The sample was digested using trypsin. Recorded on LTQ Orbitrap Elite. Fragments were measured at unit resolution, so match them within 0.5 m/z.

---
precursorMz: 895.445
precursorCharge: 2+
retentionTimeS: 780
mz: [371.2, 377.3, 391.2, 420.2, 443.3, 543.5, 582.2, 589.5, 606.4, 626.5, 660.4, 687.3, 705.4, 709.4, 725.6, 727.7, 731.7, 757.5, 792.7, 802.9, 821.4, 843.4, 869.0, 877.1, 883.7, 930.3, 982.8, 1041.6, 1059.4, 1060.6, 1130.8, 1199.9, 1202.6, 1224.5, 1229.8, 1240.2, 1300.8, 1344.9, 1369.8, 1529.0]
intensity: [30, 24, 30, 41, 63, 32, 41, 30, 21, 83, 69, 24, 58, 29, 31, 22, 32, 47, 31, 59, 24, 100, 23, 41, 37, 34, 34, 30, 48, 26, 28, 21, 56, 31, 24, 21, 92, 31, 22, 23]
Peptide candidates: {"NLKEESTQEAAVLN(deam)GVS": "95%"}
Modifications: deamidation on N14 | Molecular formula: C74H124N20O31 | Monoisotopic mass: 1788.8741 Da | Share of listed intensity explained: 27% | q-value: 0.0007 | Precursor neutral mass: 1788.875 Da | Residues the ladder does not order: N1-Q8, G15-S17
Labelled peaks: y4+ 377.3, y6+ 589.5, y7+ 660.4, y8+ 731.7, b8+ 930.3, b9-H2O+ 1041.6, b9+ 1059.4, b10+ 1130.8, b12+ 1300.8, b14+ 1529.0